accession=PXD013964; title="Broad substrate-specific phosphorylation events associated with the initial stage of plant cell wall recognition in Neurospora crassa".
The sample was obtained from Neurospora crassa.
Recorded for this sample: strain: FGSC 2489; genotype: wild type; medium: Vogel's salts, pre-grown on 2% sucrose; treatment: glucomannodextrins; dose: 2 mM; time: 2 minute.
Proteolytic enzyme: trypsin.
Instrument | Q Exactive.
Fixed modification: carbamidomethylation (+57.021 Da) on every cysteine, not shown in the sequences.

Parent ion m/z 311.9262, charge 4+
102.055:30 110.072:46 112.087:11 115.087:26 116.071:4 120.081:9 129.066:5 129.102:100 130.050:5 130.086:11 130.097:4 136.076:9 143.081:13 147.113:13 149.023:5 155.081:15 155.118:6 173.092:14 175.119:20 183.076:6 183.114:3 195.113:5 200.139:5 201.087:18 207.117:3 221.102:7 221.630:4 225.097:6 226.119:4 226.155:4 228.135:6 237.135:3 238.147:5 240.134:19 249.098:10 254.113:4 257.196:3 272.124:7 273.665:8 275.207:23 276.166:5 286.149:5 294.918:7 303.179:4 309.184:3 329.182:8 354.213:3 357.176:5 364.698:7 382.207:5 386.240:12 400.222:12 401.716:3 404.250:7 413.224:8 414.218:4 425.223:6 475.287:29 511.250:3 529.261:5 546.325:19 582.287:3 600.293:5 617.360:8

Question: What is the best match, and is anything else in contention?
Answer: VKAEAEAAAEKK (prob. 0.99)

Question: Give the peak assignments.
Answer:
y1-H2O 129.102
E immonium 102.055
y4 475.287
y2 275.207
y5 546.325
y1 147.113
y8-H2O 2+ 400.222
y3-H2O 386.240
y1-NH3 130.086
y6 617.360
y5 2+ 273.665
internal KAE 329.182
y3 404.250
internal AEA 272.124
y7-H2O 2+ 364.698
y4 2+ 238.147
internal AEA-H2O 254.113
y6 2+ 309.184
y2-H2O 257.196

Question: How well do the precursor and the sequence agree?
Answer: Calculated m/z 311.9266 implies an error of -1.2 ppm.

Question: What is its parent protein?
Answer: Uncharacterized protein (NCU06915, Q7S3D8), residues 140 to 151.

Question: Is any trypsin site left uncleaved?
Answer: It contains 2, located after K2 and K11.